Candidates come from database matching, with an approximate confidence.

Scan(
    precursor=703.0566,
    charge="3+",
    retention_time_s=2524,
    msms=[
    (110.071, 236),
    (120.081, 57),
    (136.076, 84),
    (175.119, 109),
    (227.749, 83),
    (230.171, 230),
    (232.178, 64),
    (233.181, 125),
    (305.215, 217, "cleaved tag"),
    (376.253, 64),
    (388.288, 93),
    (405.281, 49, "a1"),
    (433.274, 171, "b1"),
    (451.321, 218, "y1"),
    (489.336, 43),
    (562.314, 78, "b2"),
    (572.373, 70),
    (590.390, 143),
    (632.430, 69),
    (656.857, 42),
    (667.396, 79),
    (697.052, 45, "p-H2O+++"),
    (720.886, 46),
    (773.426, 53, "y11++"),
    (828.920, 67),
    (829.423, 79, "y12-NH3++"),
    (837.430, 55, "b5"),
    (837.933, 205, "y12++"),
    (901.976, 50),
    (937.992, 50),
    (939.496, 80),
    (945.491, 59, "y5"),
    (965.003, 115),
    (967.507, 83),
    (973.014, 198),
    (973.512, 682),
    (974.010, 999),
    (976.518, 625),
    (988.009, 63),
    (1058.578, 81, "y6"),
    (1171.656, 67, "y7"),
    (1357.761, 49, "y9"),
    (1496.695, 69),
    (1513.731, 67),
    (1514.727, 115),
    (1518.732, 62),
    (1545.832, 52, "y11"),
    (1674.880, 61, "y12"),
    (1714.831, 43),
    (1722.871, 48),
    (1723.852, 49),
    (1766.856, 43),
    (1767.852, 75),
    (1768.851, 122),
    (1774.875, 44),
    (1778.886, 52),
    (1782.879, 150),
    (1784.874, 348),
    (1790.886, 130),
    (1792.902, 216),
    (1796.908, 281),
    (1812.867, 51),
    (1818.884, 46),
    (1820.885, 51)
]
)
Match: (tmtpro)-QESTSVLLQQSEK(tmtpro) + a sodium ion in place of a proton (+21.982 Da) (site open) [very likely]
From protein: Desmoglein-2 (DSG2, Q14126)
Protein positions: 549-561
Taxon: Homo sapiens
Measured neutral mass: 2106.148 Da

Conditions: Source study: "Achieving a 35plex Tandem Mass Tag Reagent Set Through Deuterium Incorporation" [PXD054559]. The sample derives from Homo sapiens. Sample details: material: cells. The protein sample was treated with trypsin for digestion. How were the ions fragmented? By HCD.